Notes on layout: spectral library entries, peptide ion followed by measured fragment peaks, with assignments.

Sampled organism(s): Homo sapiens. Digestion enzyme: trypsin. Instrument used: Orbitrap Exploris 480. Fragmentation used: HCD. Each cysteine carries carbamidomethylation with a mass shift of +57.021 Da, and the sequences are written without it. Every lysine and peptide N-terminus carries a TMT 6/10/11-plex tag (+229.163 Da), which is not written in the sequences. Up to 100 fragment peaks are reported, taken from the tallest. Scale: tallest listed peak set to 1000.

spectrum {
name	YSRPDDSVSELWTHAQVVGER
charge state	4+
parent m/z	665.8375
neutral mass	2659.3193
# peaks
  110.071;1000 (immonium H)
  120.081;188
  136.076;114 (immonium Y)
  159.075;59
  159.091;664 (immonium W)
  175.119;301 (y1)
  209.104;69 (internal-HA)
  227.847;71
  230.170;396 (intact tag)
  239.113;59 (internal-TH)
  247.108;84
  248.181;198
  267.105;40
  313.240;49
  344.155;53 (y3-NH3)
  358.137;46
  361.180;76 (y3)
  371.701;49
  376.274;290
  424.728;73 (b5²⁺)
  443.221;54 (y4-NH3)
  448.239;154 (y8²⁺)
  453.231;218
  460.253;120 (y4)
  473.328;58
  482.240;147 (b6²⁺)
  488.761;80
  491.252;74
  498.760;60 (y9²⁺)
  502.767;73
  505.321;58
  530.353;60
  559.318;183 (y5)
  561.302;85
  578.291;57
  609.800;57 (b9-H2O²⁺)
  613.310;56
  618.809;138 (b9²⁺)
  647.839;45
  648.341;57 (y11²⁺)
  657.909;232
  668.818;48
  669.335;191
  669.829;115
  670.352;141 (y6-NH3)
  674.324;76 (b10-H2O²⁺)
  679.338;73
  683.328;717 (b10²⁺)
  687.379;311 (y6)
  725.869;143
  726.380;57
  739.866;377 (b11²⁺)
  741.385;84 (y7-NH3)
  758.415;556 (y7)
  768.383;59
  792.418;71
  809.890;49
  810.401;96
  810.921;52
  818.894;63
  819.414;96
  832.909;95 (b12²⁺)
  849.462;50
  861.422;65
  874.443;121 (b13-H2O²⁺)
  874.928;110 (b13-NH3²⁺)
  883.437;114 (b13²⁺)
  884.472;73
  891.497;133
  895.487;248 (y8)
  896.473;87
  905.451;92
  990.561;61
  996.521;142 (y9)
  1223.696;53
  1365.642;72 (b10)
  2282.289;44
}
Est. probability: 99%

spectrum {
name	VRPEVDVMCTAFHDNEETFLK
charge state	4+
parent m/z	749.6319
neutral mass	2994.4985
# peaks
  110.071;1000 (immonium H)
  120.081;672 (immonium F)
  133.043;74 (immonium C(cam))
  175.119;38
  221.128;37
  230.170;210 (intact tag)
  248.181;88
  253.093;117 (internal-HD)
  257.140;48 (internal-FH-CO)
  285.134;62 (internal-FH)
  376.276;368 (y1)
  397.238;77 (b5-NH3²⁺)
  400.160;44 (internal-FHD)
  463.269;307 (b6²⁺)
  468.314;39 (b2-NH3)
  489.360;260 (y2)
  512.802;118 (b7²⁺)
  563.286;87
  578.325;127 (b8²⁺)
  591.966;55
  612.830;42
  613.332;79
  620.327;68
  629.975;124
  630.308;167
  636.428;214 (y3)
  644.342;43
  644.842;65
  654.852;38
  658.338;119 (b9²⁺)
  658.840;138 (b9²⁺ iso1)
  658.994;39
  659.339;173 (b9²⁺ iso2)
  663.358;77
  663.854;79
  667.989;48
  668.321;97
  681.854;43
  682.871;70
  686.856;44
  687.360;59
  687.850;51
  691.366;83
  694.340;48
  695.360;56
  696.354;38
  699.857;90 (b10-H2O²⁺)
  700.359;161 (b10-NH3²⁺)
  702.007;34
  708.863;108 (b10²⁺)
  709.365;171 (b10²⁺ iso1)
  709.864;194 (b10²⁺ iso2)
  711.006;37
  711.330;98
  711.674;68
  719.997;54
  722.868;44
  730.888;38
  731.382;46
  735.370;60 (b11-H2O²⁺)
  735.878;119 (b11-NH3²⁺)
  737.482;232 (y4)
  740.380;71
  744.380;152 (b11²⁺)
  744.668;43
  744.883;283
  751.387;39
  754.348;58
  775.902;145
  804.415;39
  817.918;40 (b12²⁺)
  818.412;108
  820.397;117
  844.442;78
  848.506;40 (y5-H2O)
  866.521;116 (y5)
  877.484;37
  908.507;48 (b6-NH3)
  917.965;34
  921.450;92
  925.533;82 (b6)
  926.556;66
  995.571;43 (y6)
  996.578;54
  1024.598;50 (b7)
  1059.498;60
  1068.002;37
  1068.496;111
  1104.997;44
  1105.482;45
  1109.602;65 (y7)
  1110.614;65 (y7 iso1)
  1114.003;127
  1114.978;47
  1155.639;41 (b8)
  1156.647;50 (b8 iso1)
  1207.609;35 (y8-NH3)
  1208.608;35 (y8-NH3 iso1)
  1224.636;74 (y8)
  1225.633;103 (y8 iso1)
}
Est. probability: 99%

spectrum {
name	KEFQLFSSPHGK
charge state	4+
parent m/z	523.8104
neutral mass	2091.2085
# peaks
  110.071;181 (immonium H)
  120.081;362 (immonium F)
  136.077;15
  157.061;14
  166.061;49
  173.150;14
  176.160;14
  195.088;17 (internal-HG)
  207.125;85 (internal-PH-CO)
  217.097;20
  230.170;187 (intact tag)
  233.165;23
  235.119;97 (internal-PH)
  248.181;399
  276.133;15 (internal-FQ)
  279.178;15
  280.222;23
  285.641;19
  285.682;379 (y3²⁺)
  290.673;178
  294.218;28 (b1²⁺)
  304.135;14
  310.690;14
  325.203;58
  330.184;15 (y7³⁺)
  331.202;16
  334.208;131 (y4²⁺)
  344.739;45
  358.739;91 (b2²⁺)
  376.276;143 (y1)
  415.237;14
  418.275;40
  427.249;30
  432.274;127 (b3²⁺)
  433.297;1000 (y2)
  440.286;20
  440.788;107
  470.291;19
  482.305;147
  487.309;16
  494.775;20 (y7²⁺)
  495.801;53
  496.302;656 (b4²⁺)
  498.285;64
  514.804;26
  515.056;28
  519.304;40 (parent-H2O⁴⁺)
  519.560;20
  530.843;15
  538.847;145
  544.333;27 (b5-NH3²⁺)
  544.979;15
  545.323;14
  552.346;62 (y3-H2O)
  552.845;657 (b5²⁺)
  554.341;28
  569.354;17
  570.356;365 (y3)
  580.341;27
  603.870;15
  604.382;17
  611.364;28
  612.379;103
  625.877;26
  626.379;335 (b6²⁺)
  635.374;14
  640.032;18
  645.371;28
  645.701;42
  646.037;56
  646.371;74
  648.397;14
  655.893;60
  660.403;19
  660.889;236 (b7-H2O²⁺)
  667.408;207 (y4)
  669.403;32
  669.895;262 (b7²⁺)
  690.407;35
  695.397;55
  698.396;14
  699.410;91
  704.405;261 (b8-H2O²⁺)
  713.411;148 (b8²⁺)
  754.436;40 (y5)
  799.490;79
  834.459;23
  836.485;19
  841.475;61 (y6)
  863.541;18 (b3)
  889.477;16
  891.492;17
  947.545;15
  950.566;14
  988.540;32 (y7)
  991.595;19 (b4)
  992.602;19 (b4 iso1)
  1096.629;15
  1104.689;23 (b5)
  1271.701;14
}
Est. probability: 99%

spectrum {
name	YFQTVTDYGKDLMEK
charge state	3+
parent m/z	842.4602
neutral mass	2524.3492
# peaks
  110.071;182
  115.087;34
  120.081;459 (immonium F)
  133.043;34
  136.076;336 (immonium Y)
  138.055;74
  155.127;31
  173.149;76
  175.119;64
  175.156;35
  176.160;57
  186.153;43
  188.159;47
  201.123;43 (internal-TV)
  204.086;33
  213.088;31
  227.103;46
  230.170;1000 (intact tag)
  248.181;116
  276.134;32 (internal-FQ)
  284.123;54
  307.650;42
  365.239;102 (a1)
  376.276;384 (y1)
  393.233;217 (b1)
  444.762;32
  447.313;40
  454.260;53
  463.308;68
  473.329;185
  475.342;96
  494.304;52
  505.319;87 (y2)
  512.308;34 (a2)
  540.305;124 (b2)
  556.330;48
  562.336;37
  574.328;116
  575.830;104
  592.347;154
  614.289;43
  636.360;92 (y3)
  639.875;33 (y7²⁺)
  640.367;37 (a3)
  645.453;77
  668.361;131 (b3)
  673.414;65
  691.418;35
  693.380;32 (internal-DYGK)
  706.338;36
  717.377;55
  717.889;48
  721.411;199 (y8²⁺)
  725.385;33
  727.383;35
  744.518;34
  749.444;183 (y4)
  751.404;36 (b4-H2O)
  769.410;116 (b4)
  781.418;52
  829.452;62 (y10²⁺)
  836.454;32 (parent-H2O³⁺)
  837.116;32
  864.470;77 (y5)
  868.483;73 (b5)
  869.466;37
  882.919;34
  883.407;31
  888.966;99 (b11²⁺)
  904.468;42
  909.456;32
  927.454;32
  929.488;62
  930.005;40
  940.417;103
  969.525;45 (b6)
  982.967;33
  993.530;44 (y13²⁺)
  996.967;78
  1011.510;34
  1066.527;44 (b7-H2O)
  1067.074;56 (y14²⁺)
  1071.492;43
  1075.005;31
  1075.542;54 (b14²⁺)
  1080.000;121
  1084.553;215 (b7)
  1089.012;91
  1089.500;88
  1146.554;39
  1148.599;47
  1176.129;54
  1184.129;78
  1184.627;183
  1247.606;39 (b8)
  1284.677;46
  1286.683;47
  1384.693;34
  1500.773;33
  1657.904;37 (y10)
}
Est. probability: 99%